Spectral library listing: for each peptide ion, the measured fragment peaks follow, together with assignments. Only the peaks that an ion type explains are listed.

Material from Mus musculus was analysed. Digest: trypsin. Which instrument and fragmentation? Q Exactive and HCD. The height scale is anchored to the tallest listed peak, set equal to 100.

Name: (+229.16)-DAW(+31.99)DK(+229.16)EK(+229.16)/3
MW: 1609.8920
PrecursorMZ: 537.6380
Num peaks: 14
102.055 4 Imm-E
230.170 100 whole tag
345.197 35 b1
376.275 32 y1
388.239 6 a2
416.234 8 b2
431.791 44 y3++
487.305 5 y2-H2O
505.318 12 y2
589.826 15 y5-NH3++
618.319 5 b6++
633.857 17 y6++
634.303 8 b3
749.330 28 b4
Confidence: fairly high, 90%

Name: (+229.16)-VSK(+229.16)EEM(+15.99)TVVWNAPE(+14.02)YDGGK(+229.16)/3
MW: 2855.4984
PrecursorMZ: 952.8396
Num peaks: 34
159.092 11 Imm-W
213.123 26 internal-PE(+14.02)-CO
230.170 67 whole tag
241.118 19 internal-PE(+14.02)
301.129 6 internal-WN
301.243 11 a1
329.238 10 b1
376.275 20 y1
387.268 5 b3++
433.296 14 y2
451.788 8 b4++
490.318 100 y3
504.763 6 y7++
516.310 31 b5++
589.828 7 b6++
605.345 34 y4
631.346 8 b7-H2O++
631.845 8 b7-H2O++ 13C
640.351 23 b7++
680.879 10 b8-H2O++
689.885 21 b8++
690.387 25 b8++ 13C
739.419 23 b9++
739.921 23 b9++ 13C
768.409 29 y5
889.480 4 b11++
902.571 4 b4
911.467 14 y6
1008.519 65 y7
1031.614 5 b5
1079.556 11 y8
1193.601 6 y9
1314.771 5 b8-CH4SO
1413.828 4 b9-CH4SO
Confidence: fairly high, 90%

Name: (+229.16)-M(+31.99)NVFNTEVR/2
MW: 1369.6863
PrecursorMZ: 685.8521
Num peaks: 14
112.088 7 Imm-R-NH3
120.081 14 Imm-F
158.093 19 y1-NH3
175.119 73 y1
230.171 92 whole tag
257.161 18 y2-NH3
274.188 100 y2
504.280 6 y4
601.294 6 y5-NH3
618.323 11 y5
765.390 15 y6
864.456 7 y7
961.475 6 y8-NH3
978.502 23 y8
Confidence: fairly high, 90%

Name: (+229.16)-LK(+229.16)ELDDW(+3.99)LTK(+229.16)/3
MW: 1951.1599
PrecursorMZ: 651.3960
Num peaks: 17
230.170 100 whole tag
315.260 9 a1
343.255 13 b1
350.760 8 b2++
376.276 43 y1
415.281 27 b3++
471.825 8 b4++
477.324 52 y2
529.337 40 b5++
586.851 46 b6++
590.409 20 y3
681.888 17 b7++
682.389 22 b7++ 13C
763.455 7 y4-NH3
780.484 21 y4
895.513 12 y5
1172.696 5 b6
Confidence: fairly high, 90%